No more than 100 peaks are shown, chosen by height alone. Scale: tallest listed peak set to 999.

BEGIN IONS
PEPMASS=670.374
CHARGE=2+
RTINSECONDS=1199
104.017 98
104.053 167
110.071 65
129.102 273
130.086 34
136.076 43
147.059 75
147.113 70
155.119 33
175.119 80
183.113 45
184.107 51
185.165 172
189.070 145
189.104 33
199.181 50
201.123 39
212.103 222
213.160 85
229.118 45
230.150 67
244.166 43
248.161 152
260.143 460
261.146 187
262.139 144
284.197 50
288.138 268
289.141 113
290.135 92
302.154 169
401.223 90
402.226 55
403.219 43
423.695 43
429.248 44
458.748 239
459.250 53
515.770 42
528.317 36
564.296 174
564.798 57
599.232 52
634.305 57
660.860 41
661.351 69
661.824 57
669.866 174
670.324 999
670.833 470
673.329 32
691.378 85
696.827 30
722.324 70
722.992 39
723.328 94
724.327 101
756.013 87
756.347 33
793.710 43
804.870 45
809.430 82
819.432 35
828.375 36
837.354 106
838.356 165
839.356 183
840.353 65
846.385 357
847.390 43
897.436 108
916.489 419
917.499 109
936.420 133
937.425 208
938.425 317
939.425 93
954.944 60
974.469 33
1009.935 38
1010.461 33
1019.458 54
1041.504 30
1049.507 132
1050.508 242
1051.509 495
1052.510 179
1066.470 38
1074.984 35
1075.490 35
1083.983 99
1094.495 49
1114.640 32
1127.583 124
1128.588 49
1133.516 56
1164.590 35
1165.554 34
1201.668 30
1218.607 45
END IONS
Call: IVPNPQYVANPK
Probability correct: 0.99
Chemical formula: C62H98N16O17
Calculated mass: 1338.7296 Da
Bond coverage: 9 of 11
Protein: D-alanyl-D-alanine dipeptidase (Celly_2590, F0RIR3)
Position in protein: 139-150
Species: Cellulophaga lytica
Measured neutral mass: 1338.733 Da
Residues whose order the peaks leave open: I1-V2, A9-N10
Explained peaks: 129.102 (y(1)-H2O+), 130.086 (y(1)-NH3+), 136.076 (imm. Y), 147.113 (y(1)+), 185.165 (a(2)+), 213.160 (b(2)+), 244.166 (y(2)+), 429.248 (y(4)+), 458.748 (y(8)++), 459.250 (y(8)++ iso1), 515.770 (y(9)++), 528.317 (y(5)+), 564.296 (y(10)++), 564.798 (y(10)++ iso1), 691.378 (y(6)+), 819.432 (y(7)+), 916.489 (y(8)+), 917.499 (y(8)+ iso1), 1127.583 (y(10)+), 1128.588 (y(10)+ iso1)

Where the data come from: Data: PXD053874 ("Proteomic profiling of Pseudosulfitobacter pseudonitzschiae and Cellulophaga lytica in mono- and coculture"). Organisms in this study: Cellulophaga lytica and Pseudosulfitobacter pseudonitzschiae. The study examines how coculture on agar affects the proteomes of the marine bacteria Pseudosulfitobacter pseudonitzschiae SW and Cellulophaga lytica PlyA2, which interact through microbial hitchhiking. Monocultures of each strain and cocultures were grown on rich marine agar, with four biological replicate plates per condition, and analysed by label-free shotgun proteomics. Conditions of this sample: material: cells from agar colonies; medium: RMAR agar (1.2% agar). The proteins were cleaved with trypsin. How were the spectra acquired? On Orbitrap Exploris 480, using HCD.